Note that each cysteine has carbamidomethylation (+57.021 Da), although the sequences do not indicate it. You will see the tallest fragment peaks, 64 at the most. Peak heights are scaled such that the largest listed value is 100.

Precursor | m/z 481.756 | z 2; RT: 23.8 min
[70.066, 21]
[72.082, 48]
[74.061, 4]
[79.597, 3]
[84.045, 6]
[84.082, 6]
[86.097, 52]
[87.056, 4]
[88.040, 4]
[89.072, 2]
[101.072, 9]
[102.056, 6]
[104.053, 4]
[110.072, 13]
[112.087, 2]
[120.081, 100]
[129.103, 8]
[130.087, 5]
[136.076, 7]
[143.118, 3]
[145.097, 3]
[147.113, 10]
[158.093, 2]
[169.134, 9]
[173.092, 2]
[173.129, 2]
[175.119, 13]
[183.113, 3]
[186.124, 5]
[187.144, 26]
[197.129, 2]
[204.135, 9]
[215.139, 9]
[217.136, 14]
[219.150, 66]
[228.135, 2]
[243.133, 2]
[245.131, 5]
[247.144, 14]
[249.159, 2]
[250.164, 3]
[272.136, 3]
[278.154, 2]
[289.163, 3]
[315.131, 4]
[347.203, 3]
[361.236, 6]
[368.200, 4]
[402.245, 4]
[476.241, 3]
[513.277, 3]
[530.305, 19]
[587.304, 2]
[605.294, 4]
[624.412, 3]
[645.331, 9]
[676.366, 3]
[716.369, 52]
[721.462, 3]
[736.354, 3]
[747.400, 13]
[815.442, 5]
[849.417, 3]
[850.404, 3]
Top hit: FVADQLNR
Reliability: 0.99
Lower-ranked matches: none found
Modified residues: none; Chemical formula: C42H67N13O13; Monoisotopic mass: 961.4981 Da; Share of listed intensity explained: 63%; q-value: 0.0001; Precursor neutral mass: 961.497 Da; Residues the ladder does not order: none
Annotated peaks: 120.08 (F immonium) | 219.15 (a2) | 86.10 (L/I immonium) | 716.37 (y6) | 72.08 (V immonium) | 530.31 (y4) | 247.14 (b2) | 175.12 (y1) | 101.07 (Q immonium) | 645.33 (y5) | 84.05 (Q-NH3 immonium) | 815.44 (y7) | 87.06 (N immonium) | 402.25 (y3) | 315.13 (ADQ internal) | 88.04 (D immonium) | 272.14 (y2-NH3) | 289.16 (y2) | 513.28 (y4-NH3) | 228.14 (LN internal) | 158.09 (y1-NH3) | 112.09 (R-NH3 immonium)

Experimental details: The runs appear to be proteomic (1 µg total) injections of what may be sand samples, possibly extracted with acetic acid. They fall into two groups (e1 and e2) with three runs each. Cleavage enzyme: trypsin. Method used for fragmentation: HCD.